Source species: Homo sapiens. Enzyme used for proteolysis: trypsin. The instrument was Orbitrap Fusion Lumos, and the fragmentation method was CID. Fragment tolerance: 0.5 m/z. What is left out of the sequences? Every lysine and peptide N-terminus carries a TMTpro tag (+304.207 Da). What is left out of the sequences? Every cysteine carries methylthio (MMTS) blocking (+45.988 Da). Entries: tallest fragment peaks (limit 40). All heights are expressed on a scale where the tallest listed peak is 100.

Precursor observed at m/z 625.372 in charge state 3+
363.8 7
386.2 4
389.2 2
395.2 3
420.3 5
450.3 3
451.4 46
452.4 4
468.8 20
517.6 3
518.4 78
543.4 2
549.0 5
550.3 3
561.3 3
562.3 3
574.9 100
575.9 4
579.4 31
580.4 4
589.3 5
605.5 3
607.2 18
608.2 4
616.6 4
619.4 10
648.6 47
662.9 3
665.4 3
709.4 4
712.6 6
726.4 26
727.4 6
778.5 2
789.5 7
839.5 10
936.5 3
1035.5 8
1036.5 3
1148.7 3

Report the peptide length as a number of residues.
Number of residues: 11.

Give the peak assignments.
y3++ 363.8
b5-H2O++ 386.2
b5++ 395.2
y4++ 420.3
y1 451.4
y1 isotope 452.4
b6++ 468.8
b7++ 518.4
y6++ 543.4
b8++ 574.9
y2 579.4
y2 isotope 580.4
precursor-H2O+++ 619.4
b9++ 648.6
y3-NH3 709.4
b10++ 712.6
y3 726.4
y3 isotope 727.4
b5 789.5
y4 839.5
b6 936.5
b7 1035.5
b7 isotope 1036.5
b8 1148.7

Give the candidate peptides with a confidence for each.
SNPSVFVIFQK (99%)

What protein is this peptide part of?
Zinc finger CCCH-type antiviral protein 1 (ZC3HAV1, Q7Z2W4), residues 872 to 882.

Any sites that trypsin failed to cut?
None were missed.

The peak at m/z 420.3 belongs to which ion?
You are looking at y4++ at m/z 420.3, which corresponds to the last 4 residues (IFQK), charge 2+.